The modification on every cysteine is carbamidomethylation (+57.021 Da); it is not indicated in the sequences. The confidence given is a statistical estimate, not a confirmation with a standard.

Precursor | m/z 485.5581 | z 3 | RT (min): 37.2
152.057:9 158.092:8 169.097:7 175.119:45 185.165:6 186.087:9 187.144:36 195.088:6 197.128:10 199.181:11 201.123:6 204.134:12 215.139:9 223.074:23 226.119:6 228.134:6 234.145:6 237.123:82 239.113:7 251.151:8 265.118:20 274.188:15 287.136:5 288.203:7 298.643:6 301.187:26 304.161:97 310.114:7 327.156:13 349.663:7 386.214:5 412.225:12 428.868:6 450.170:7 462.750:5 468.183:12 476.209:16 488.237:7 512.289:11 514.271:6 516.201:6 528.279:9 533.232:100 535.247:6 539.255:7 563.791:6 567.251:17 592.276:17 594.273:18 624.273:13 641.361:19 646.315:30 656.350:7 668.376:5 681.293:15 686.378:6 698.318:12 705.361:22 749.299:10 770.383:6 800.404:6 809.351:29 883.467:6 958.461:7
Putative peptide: GTHGDVGGQLGGDER (0.99)
Mods: none; Calculated mass: 1453.6546 Da; Precursor mass error: -1.5 ppm; Share of listed intensity explained: 45%; Bonds covered: 9 of 14; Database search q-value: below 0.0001; From protein: T6SS Phospholipase effector Tle1-like catalytic domain-containing protein (SPO3018, Q5LP34); Location: 255-269; Protein's organism: Ruegeria pomeroyi; Precursor neutral mass: 1453.652 Da
Matched peaks: 158.092 is y(1)-17 | 175.119 is y(1) | 186.087 is int GQ | 195.088 is int HG | 228.134 is int LGG | 239.113 is int TH | 287.136 is y(2)-17 | 304.161 is y(2) | 310.114 is int HGD | 450.170 is b(5)-18 | 468.183 is b(5) | 476.209 is y(4) | 516.201 is y(5)-17 | 533.232 is y(5) | 539.255 is a(6) | 567.251 is b(6) | 624.273 is b(7) | 646.315 is y(6) | 681.293 is b(8) | 809.351 is b(9)

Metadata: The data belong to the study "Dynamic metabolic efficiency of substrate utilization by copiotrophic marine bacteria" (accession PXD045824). Species in the dataset: Alteromonas macleodii and Ruegeria pomeroyi DSS-3. Recorded for this sample: strain: DSS-3; material: cells; medium: glucose + acetate. Digestion was done with trypsin. Source instrument: Orbitrap Fusion.